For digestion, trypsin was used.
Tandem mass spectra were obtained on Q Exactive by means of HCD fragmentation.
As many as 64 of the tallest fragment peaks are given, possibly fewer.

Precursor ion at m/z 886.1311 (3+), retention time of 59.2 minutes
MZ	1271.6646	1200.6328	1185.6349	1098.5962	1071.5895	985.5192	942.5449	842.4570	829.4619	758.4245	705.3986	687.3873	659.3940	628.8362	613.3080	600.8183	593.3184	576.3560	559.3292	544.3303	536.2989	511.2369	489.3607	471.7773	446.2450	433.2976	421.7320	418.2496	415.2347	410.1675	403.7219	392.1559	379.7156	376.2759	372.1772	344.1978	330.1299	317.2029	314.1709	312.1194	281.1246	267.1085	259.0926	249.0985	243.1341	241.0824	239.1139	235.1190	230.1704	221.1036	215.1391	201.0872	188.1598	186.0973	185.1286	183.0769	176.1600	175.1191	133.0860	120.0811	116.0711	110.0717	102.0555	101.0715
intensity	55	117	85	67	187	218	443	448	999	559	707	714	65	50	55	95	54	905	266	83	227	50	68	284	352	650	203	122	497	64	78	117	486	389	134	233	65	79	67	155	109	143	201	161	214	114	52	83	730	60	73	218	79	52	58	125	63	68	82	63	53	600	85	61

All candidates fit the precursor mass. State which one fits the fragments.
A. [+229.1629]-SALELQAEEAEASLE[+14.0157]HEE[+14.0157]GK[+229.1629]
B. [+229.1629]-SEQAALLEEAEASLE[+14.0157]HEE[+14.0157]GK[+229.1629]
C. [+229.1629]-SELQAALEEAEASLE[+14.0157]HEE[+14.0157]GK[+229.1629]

The answer is C. Number of matched b and y ions: 16 for A, 18 for B and 21 for C.

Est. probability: 85%
Assignments: y1 = 376.2759 | y2 = 433.2976 | y3 = 576.3560 | y4 = 705.3986 | y5 = 842.4570 | y5++ = 421.7320 | y6 = 985.5192 | y7 = 1098.5962 | y8 = 1185.6349 | y8++ = 593.3184 | y9++ = 628.8362 | b1 = 317.2029 | b2 = 446.2450 | b3 = 559.3292 | b4 = 687.3873 | b5 = 758.4245 | b6 = 829.4619 | b7 = 942.5449 | b8 = 1071.5895 | b9 = 1200.6328 | b10 = 1271.6646 | y4-H2O++ = 344.1978 | a2 = 418.2496 | a4 = 659.3940 | internal-EA-H2O = 183.0769 | internal-AL = 185.1286 | internal-EA = 201.0872 | internal-EL-CO = 215.1391 | internal-HE-CO = 239.1139 | internal-EE-H2O = 241.0824 | internal-EL = 243.1341 | internal-HE-H2O = 249.0985 | internal-EE = 259.0926 | internal-HE = 267.1085 | internal-E[+14.0157]H = 281.1246 | internal-EEA-H2O = 312.1194 | internal-ALE = 314.1709 | internal-EEA = 330.1299 | internal-LEE = 372.1772 | internal-E[+14.0157]HE-H2O = 392.1559 | internal-E[+14.0157]HE = 410.1675 | immonium Q = 101.0715 | immonium E = 102.0555 | immonium H = 110.0717 | tag ion = 230.1704